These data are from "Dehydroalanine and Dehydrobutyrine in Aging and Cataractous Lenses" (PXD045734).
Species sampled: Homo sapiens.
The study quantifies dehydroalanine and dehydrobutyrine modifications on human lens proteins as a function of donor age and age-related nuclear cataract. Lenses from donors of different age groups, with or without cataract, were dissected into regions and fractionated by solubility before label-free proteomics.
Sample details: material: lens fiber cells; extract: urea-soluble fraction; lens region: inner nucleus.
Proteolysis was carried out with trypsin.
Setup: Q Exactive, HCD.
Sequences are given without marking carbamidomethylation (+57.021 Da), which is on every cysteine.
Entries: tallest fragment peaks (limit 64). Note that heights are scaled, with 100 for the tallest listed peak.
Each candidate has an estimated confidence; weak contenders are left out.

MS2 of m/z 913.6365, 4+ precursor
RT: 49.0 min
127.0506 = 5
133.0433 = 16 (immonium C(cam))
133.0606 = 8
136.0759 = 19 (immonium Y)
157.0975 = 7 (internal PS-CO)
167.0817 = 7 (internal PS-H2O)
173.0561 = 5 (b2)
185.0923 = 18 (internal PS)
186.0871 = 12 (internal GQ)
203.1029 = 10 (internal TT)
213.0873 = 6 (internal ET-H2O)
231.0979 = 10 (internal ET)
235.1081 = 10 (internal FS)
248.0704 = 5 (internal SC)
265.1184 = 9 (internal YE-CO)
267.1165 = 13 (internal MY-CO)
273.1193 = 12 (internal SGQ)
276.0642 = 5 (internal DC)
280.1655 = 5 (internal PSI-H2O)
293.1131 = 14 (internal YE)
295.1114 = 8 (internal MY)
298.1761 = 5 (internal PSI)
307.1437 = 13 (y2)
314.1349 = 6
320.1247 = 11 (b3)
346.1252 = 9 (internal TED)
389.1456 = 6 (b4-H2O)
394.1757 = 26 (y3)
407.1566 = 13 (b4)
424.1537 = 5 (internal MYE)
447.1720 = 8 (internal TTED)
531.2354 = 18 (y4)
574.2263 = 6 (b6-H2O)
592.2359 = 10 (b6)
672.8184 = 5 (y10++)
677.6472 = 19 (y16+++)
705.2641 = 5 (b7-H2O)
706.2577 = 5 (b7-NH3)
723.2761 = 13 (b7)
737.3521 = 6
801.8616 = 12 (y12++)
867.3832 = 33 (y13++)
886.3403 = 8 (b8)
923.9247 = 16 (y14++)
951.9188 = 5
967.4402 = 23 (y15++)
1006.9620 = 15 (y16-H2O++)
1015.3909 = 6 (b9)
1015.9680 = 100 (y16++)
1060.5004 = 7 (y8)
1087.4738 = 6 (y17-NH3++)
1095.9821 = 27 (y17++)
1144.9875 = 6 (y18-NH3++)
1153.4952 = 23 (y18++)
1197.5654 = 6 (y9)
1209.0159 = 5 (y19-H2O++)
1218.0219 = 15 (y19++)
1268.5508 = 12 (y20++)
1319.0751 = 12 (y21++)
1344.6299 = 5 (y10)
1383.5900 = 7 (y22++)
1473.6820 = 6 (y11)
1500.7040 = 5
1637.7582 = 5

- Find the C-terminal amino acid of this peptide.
  Lysine (K)

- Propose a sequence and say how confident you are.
  - GDFSGQMYETTEDCPSIMEQ[Deamidated]FHMREIHSCK (very strong)

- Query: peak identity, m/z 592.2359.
  The ion b6 gives the peak at m/z 592.2359; it corresponds to the first 6 residues (GDFSGQ), charge 1+.

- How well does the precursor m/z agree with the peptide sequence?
  Calculated m/z: 913.6293; error: +7.9 ppm.

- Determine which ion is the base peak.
  The signal at m/z 1015.9680 is annotated y16++: the last 16 residues (PSIMEQFHMREIHSCK), charge 2+.